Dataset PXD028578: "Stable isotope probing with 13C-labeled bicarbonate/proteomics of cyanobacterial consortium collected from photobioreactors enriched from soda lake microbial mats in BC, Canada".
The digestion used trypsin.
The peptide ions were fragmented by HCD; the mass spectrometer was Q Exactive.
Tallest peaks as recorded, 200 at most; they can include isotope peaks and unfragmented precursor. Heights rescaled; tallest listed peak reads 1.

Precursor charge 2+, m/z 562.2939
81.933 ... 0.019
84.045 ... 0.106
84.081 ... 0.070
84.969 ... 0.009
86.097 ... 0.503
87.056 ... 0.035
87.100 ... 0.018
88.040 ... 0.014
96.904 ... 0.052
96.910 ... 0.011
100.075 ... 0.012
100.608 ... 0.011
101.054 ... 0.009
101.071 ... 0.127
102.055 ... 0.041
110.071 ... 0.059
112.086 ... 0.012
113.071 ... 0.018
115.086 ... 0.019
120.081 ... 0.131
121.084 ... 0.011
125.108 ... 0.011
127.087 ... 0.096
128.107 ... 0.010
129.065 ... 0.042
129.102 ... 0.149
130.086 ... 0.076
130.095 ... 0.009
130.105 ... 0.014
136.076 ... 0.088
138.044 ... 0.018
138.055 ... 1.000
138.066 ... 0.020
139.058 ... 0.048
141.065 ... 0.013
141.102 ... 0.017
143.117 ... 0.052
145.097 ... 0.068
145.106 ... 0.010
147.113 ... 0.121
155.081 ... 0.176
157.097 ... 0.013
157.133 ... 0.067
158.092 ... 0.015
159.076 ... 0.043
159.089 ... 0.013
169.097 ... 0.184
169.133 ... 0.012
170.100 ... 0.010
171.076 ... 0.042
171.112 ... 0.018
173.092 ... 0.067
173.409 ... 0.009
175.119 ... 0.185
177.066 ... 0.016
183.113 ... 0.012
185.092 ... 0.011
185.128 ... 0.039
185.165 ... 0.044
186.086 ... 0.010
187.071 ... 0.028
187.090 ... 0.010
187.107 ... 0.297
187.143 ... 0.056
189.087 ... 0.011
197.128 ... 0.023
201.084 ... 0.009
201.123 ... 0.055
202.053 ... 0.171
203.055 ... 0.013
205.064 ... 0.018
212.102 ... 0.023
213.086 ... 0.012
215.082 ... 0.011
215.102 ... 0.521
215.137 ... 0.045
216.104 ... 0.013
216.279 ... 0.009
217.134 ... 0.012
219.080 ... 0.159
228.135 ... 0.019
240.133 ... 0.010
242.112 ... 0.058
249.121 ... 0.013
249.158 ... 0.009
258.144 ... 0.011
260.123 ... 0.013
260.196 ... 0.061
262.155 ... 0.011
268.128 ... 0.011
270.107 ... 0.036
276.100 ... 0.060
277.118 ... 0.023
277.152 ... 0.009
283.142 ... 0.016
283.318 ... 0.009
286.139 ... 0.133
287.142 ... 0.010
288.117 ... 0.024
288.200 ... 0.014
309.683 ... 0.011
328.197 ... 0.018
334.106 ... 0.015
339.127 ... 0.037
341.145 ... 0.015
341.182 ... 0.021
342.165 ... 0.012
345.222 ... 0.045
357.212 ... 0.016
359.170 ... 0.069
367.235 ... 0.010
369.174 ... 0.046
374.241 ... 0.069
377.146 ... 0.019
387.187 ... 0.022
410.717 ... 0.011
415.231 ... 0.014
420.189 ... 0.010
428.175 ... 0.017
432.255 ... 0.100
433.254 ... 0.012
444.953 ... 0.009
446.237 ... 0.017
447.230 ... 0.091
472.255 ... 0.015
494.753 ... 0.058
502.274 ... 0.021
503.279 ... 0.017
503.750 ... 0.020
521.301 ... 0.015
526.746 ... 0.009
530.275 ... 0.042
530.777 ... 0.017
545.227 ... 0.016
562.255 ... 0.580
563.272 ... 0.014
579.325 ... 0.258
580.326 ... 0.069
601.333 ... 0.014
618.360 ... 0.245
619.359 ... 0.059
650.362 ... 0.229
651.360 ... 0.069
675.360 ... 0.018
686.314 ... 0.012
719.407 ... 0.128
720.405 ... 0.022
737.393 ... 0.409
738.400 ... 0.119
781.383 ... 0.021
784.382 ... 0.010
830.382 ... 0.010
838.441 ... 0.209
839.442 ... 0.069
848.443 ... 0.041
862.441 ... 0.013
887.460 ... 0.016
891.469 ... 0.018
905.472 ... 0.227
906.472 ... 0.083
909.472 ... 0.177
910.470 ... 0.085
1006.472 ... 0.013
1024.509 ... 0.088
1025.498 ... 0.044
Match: VDATSAFSGIR, fairly high
Modified residues: none
Elemental formula: C48H78N14O17
Theoretical neutral mass: 1122.5669 Da
Intensity explained: 44%
Cleavages seen: 10 of 10
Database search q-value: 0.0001
What each peak is:
86.097: immonium L/I
87.100: immonium L/I isotope
88.040: immonium D
112.086: immonium R-NH3
120.081: immonium F
121.084: immonium F isotope
141.065: int SA-H2O
143.117: int GI-CO
145.097: int AT-CO
155.081: int AT-H2O
158.092: y1-NH3
159.076: int SA
171.076: int TS-H2O
171.112: int GI
173.092: int AT
175.119: y1
187.071: int DA
187.107: a2
189.087: int TS
215.102: b2
216.104: b2 isotope
242.112: int ATS-H2O
258.144: a3
260.123: int ATS
268.128: b3-H2O
270.107: int DAT-H2O
286.139: b3
287.142: b3 isotope
288.117: int DAT
288.200: y2
328.197: y3-NH3
345.222: y3
369.174: b4-H2O
387.187: b4
410.717: y8-H2O²⁺
415.231: y4-NH3
432.255: y4
433.254: y4 isotope
446.237: y9-H2O²⁺
503.750: y10-H2O²⁺
579.325: y5
580.326: y5 isotope
650.362: y6
651.360: y6 isotope
737.393: y7
738.400: y7 isotope
838.441: y8
839.442: y8 isotope
891.469: y9-H2O
909.472: y9
910.470: y9 isotope
1024.509: y10
Likely also present: AM[Oxidation]GETPFNLK [z=2] - y1 147.113, b2 219.080, y2 260.196, b3 276.100, y3 374.241, y5 618.360, y6 719.407, y8 905.472